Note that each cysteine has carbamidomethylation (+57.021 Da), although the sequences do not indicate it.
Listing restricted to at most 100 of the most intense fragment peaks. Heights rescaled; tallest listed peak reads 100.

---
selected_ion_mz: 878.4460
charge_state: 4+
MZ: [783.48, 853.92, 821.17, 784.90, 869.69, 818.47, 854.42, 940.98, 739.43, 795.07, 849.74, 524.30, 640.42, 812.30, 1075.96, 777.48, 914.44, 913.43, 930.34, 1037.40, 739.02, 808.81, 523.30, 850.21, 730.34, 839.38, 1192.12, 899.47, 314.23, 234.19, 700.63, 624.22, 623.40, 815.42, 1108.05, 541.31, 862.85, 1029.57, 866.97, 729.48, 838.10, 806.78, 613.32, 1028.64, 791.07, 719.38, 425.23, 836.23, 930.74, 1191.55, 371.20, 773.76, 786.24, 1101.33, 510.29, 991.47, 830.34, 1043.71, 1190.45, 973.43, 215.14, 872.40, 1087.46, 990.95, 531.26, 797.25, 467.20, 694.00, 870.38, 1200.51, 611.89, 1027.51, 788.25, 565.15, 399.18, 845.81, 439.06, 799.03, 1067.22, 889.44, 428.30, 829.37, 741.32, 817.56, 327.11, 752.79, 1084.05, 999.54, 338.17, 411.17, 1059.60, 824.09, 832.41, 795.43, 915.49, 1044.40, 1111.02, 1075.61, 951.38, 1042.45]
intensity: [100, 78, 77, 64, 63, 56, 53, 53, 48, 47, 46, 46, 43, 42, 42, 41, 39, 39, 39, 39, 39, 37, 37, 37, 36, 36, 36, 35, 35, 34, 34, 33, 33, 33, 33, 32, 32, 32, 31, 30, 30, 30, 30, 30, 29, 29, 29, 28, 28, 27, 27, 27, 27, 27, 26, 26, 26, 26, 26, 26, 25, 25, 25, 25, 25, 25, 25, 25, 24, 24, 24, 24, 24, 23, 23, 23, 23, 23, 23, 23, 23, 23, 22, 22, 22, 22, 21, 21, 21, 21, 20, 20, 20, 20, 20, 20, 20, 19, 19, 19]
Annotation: 234.19 -> y2 +SK | 623.40 -> y5 +M(+15.99)LE | 990.95 -> y18 2+ | 1108.05 -> y20 2+ +PH | 739.02 -> y20 3+ | 1191.55 -> y22 2+ +PA | 824.09 -> y23 3+ +S | 1043.71 -> y29 3+ | 1042.45 -> b10 | 1029.57 -> b20 2+ | 797.25 -> b8-NH3 | 795.07 -> y22 3+ or b23 3+
Shortlist:
1) VPGETNTDDLSPAPHATTRPDIPLHALAM(+15.99)LESK (0.50)

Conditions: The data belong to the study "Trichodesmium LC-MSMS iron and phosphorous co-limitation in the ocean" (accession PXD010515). The sample originates from Trichodesmium erythraeum IMS101. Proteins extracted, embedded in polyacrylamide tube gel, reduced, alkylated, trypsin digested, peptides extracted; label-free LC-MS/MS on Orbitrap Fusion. Sample details: strain: IMS101. Digested with trypsin. For these measurements the instrument was Orbitrap Fusion. Fragment tolerance: 0.5 m/z.